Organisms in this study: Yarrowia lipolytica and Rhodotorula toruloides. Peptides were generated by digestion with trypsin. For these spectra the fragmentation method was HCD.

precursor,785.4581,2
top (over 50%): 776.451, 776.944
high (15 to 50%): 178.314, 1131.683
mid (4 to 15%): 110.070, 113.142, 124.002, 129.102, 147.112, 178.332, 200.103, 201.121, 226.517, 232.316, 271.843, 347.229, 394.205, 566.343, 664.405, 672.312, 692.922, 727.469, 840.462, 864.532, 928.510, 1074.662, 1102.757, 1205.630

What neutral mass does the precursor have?
From (m/z − 1.00728) × 2 we get 1568.902 Da.

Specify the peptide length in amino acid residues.
The peptide has 16 residues.

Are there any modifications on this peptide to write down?
No, nothing to report.

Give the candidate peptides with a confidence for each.
* QGGPVGPLHGLPISLK - secure, 99%

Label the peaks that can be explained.
110.070 (H immonium), 129.102 (y1-H2O+), 147.112 (y1+), 201.121 (int(IS)), 347.229 (y3+), 566.343 (y11++), 664.405 (y13++), 692.922 (y14++), 727.469 (y7+), 776.451 (precursor-H2O++), 776.944 (precursor-NH3++), 864.532 (y8+), 1074.662 (y10+), 1131.683 (y11+)

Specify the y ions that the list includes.
y1, y3, y7, y8, y10, y11, y13 and y14.

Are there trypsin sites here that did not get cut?
No site was missed.

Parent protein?
amidase (Rt10032_c20g6354, A0A511KPP0, Rhodotorula toruloides), residues 118 to 133; number of other genes with the same peptide: 1.